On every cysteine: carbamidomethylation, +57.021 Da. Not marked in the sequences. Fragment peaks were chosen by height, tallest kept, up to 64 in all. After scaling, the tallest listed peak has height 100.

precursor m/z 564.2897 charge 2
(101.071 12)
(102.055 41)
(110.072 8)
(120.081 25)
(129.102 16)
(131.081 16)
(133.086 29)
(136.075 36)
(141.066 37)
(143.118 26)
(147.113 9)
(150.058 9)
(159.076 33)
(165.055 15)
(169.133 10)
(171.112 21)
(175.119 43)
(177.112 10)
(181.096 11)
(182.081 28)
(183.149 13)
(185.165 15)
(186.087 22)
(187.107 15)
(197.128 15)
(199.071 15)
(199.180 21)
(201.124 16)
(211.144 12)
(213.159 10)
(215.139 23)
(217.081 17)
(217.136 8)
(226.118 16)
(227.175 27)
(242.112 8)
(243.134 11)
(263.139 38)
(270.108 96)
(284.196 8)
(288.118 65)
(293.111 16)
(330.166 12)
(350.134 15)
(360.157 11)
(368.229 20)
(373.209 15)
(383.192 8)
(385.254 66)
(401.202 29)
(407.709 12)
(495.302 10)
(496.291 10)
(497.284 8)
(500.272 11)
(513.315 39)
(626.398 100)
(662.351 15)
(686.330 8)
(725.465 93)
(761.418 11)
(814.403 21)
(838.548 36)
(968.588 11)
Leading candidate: KGDTIFVGQY
Confidence: 75%
Not ruled out: -
Observed mass: 1126.565 Da
Peaks accounted for:
ion	m/z
y1	182.08
b6	662.35
b7	761.42
y2-NH3	293.11
y3-NH3	350.13
imm. Q	101.07
imm. F	120.08
imm. Y	136.08

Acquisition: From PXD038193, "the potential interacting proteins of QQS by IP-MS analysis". Derived from Arabidopsis thaliana. Recorded for this sample: material: anthers; time: flower stage 12-15; genotype: wild type; extract: anti-FLAG immunoprecipitation. Digestion protease: trypsin. Mass spectrometer LTQ, fragmentation HCD.